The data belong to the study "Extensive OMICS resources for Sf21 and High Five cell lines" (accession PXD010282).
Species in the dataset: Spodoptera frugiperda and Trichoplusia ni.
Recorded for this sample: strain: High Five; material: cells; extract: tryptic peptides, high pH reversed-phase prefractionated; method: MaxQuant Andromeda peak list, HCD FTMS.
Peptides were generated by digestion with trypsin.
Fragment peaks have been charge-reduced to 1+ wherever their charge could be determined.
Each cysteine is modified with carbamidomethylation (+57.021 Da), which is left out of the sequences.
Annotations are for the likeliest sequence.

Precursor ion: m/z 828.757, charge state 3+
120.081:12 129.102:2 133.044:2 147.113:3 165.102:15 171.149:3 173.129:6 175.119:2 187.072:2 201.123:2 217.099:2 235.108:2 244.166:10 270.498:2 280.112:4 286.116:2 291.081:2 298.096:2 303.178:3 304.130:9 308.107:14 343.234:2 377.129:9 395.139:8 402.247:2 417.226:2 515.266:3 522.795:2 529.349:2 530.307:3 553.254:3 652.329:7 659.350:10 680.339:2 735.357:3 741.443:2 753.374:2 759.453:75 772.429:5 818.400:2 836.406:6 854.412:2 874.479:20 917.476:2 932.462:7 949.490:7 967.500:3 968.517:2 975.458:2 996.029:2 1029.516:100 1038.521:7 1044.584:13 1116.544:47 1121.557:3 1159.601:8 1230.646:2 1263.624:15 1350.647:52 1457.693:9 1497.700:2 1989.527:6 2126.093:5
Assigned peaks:
y1-H2O	129.102
C(cam) immonium	133.044
y1	147.113
a2	171.149
y2	244.166
y3	343.234
int PYR	417.226
y9++	522.795
b5	553.254
b6	652.329
b7-H2O	735.357
b7	753.374
y6	759.453
b8-H2O	836.406
b8	854.412
y7	874.479
b9-H2O	949.490
b9	967.500
y9	1044.584
y10	1159.601
y11	1230.646
b15	1497.700
y20	2126.093
Possible identities:
#1 VVCHGVTTIATDADGIDPYRVPK (prob. 99%)
PTMs: only the fixed ones | Molecular formula: C108H174N30O35S | Theoretical neutral mass: 2483.2479 Da | Intensity explained: 32% | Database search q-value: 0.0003 | Protein: ethanolamine-phosphate cytidylyltransferase (LOC113501133, A0A7E5WBC5) | Taxon: Trichoplusia ni | Order not fixed by the main ion series: V1-C3, H4-G5, A10-D12, P18-R20